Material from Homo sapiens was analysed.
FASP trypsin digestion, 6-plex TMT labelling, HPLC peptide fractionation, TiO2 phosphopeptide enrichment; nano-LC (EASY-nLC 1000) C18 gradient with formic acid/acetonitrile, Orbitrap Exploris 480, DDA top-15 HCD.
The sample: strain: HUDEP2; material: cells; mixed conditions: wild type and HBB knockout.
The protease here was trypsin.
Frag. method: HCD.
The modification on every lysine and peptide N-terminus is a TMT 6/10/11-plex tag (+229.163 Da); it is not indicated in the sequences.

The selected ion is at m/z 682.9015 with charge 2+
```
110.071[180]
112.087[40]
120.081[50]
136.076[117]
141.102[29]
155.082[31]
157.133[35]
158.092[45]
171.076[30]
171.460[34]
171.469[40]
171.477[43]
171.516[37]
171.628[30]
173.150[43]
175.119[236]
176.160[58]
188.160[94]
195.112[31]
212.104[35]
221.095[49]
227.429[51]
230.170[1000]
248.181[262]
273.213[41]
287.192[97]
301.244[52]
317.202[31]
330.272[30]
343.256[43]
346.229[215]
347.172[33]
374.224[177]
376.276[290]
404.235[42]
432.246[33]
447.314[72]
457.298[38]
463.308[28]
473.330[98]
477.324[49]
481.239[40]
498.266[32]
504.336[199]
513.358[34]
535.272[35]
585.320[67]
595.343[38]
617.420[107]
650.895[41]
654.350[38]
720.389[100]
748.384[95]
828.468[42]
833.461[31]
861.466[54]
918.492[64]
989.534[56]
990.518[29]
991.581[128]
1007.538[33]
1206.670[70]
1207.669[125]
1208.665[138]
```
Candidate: GSPGGYLGAK [secure]
Modified residues: only the fixed ones
Calculated monoisotopic mass: 1363.7865 Da
Mass error: +1.4 ppm
Explained intensity: 52%
Bond coverage: 7 of 9
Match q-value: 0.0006
Taxon: Homo sapiens
Stretches of unproven order: P3-G5
Explained peaks: imm. Y 136.076, internal-PGG 212.104, whole tag 230.170, b1 287.192, a2 346.229, b2 374.224, y1 376.276, y2 447.314, y3 504.336, b5 585.320, y4 617.420, a6 720.389, b6 748.384, b7 861.466, b8 918.492, b9 989.534, y8 991.581